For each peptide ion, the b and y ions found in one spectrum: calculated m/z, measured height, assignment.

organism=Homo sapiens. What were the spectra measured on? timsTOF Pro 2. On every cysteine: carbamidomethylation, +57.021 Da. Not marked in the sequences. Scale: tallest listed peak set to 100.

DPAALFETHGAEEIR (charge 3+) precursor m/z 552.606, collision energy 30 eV
468.245 66 b5
651.328 37 y11++
674.347 100 y6
722.365 65 y13++
811.406 29 y7
1188.564 25 y10

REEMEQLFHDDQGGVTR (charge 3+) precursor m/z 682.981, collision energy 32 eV
276.167 60 y2
432.257 69 y4
458.713 75 b7++
489.278 28 y5
492.728 82 y9++
532.247 54 b8++
566.263 57 y10++
617.337 72 y6
658.290 73 b10++
675.277 59 b5
715.804 62 b11++
732.363 100 y7
779.833 74 b12++
803.335 54 b6
816.875 65 y14++
847.390 59 y8
916.419 56 b7
936.913 77 b16++
945.918 17 y16++
984.449 97 y9
1063.488 56 b8
1131.518 22 y10

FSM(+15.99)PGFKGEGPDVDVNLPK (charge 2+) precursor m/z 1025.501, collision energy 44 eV
244.166 95 y2
382.143 88 b3
570.361 100 y5
685.388 53 y6
784.456 99 y7
811.381 25 b7
1053.557 81 y10
1182.600 87 y11
1571.806 63 y15

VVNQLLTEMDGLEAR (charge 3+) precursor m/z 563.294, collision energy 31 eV
488.283 57 y4
545.304 74 y5
554.330 82 b5
660.331 73 y6
745.369 86 y13++
768.461 82 b7
791.372 70 y7
920.414 100 y8
1021.462 89 y9

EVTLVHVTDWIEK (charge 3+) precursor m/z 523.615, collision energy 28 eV
276.155 61 y2
396.200 76 y6++
514.264 80 y8++
563.798 85 y9++
575.319 70 y4
620.340 92 y10++
670.864 100 y11++
690.346 59 y5
720.398 66 y12++
791.393 62 y6
890.462 49 y7
994.520 40 b9
1027.521 58 y8
1126.589 68 y9

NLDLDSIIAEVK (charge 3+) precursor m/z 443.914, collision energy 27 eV
228.134 71 b2
246.181 84 y2
343.161 69 b3
375.224 52 y3
446.261 70 y4
456.245 61 b4
559.345 100 y5
571.272 60 b5
658.304 51 b6
672.429 48 y6
759.461 67 y7
771.388 61 b7
987.572 11 y9

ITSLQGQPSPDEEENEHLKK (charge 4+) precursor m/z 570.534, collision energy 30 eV
388.292 50 y3
449.243 100 y7++
543.314 54 b5
578.286 57 y9++
684.326 62 y11++
776.368 70 y13++
1155.564 40 y9

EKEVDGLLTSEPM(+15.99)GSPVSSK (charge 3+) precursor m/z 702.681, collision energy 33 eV
321.177 29 y3
387.187 31 b3
442.740 8 b8++
453.223 100 y9++
486.256 12 b4
493.264 27 b9++
517.298 27 y5
517.745 18 y10++
601.283 37 b5
601.301 30 b11++
604.330 27 y6
611.785 14 y12++
658.304 22 b6
661.352 41 y7
668.327 22 y13++
753.379 16 y15++
771.388 20 b7
808.387 18 y8
884.472 16 b8
905.440 15 y9
985.520 18 b9
1072.552 16 b10
1121.514 5 y11
1201.595 20 b11

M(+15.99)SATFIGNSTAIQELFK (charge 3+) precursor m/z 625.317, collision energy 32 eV
536.308 51 y4
554.228 78 b5
664.366 45 y5
667.312 43 b6
724.333 80 b7
777.451 43 y6
848.488 100 y7
925.408 50 b9
949.535 81 y8